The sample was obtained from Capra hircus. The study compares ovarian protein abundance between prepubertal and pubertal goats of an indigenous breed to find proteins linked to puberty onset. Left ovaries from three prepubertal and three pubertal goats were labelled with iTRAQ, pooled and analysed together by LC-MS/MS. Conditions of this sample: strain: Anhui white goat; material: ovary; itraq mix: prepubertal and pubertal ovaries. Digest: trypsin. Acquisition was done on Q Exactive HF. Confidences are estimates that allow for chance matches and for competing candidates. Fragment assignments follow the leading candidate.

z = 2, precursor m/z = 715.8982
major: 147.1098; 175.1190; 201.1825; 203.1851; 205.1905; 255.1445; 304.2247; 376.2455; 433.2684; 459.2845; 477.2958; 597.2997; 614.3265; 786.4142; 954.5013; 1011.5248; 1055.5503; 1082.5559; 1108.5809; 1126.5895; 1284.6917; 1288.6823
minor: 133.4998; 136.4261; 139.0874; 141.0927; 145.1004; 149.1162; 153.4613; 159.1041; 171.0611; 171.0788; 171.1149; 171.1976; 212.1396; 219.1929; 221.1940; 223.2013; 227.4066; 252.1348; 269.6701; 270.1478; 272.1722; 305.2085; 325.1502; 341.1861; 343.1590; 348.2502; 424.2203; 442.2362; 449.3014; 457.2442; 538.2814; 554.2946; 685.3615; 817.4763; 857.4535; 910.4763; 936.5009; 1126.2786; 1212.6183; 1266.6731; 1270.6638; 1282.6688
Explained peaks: y10 (954.5013), b1 (376.2455), y11 (1055.5503), y6 (614.3265), y2-NH3 (255.1445), b2 (477.2958), y6-NH3 (597.2997), b2-H2O (459.2845), y8 (786.4142), y1 (175.1190), a2 (449.3014), y7 (685.3615), a1 (348.2502), y2 (272.1722), y10-H2O (936.5009), internal-PGTS (343.1590), b6 (817.4763), y9 (857.4535), internal-TPA-H2O (252.1348), internal-TPA (270.1478), y4-H2O (442.2362)
ID: [iTRAQ8plex]-ATPATAPGTSPR
Estimated probability: 0.99
Elemental formula: C54[13C]7H103N18[15N]O20
Calculated monoisotopic mass: 1429.7832 Da
Error: -0.9 ppm
Cleavages seen: 8 of 11
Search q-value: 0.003
Order not shown by the fragments: P7-S10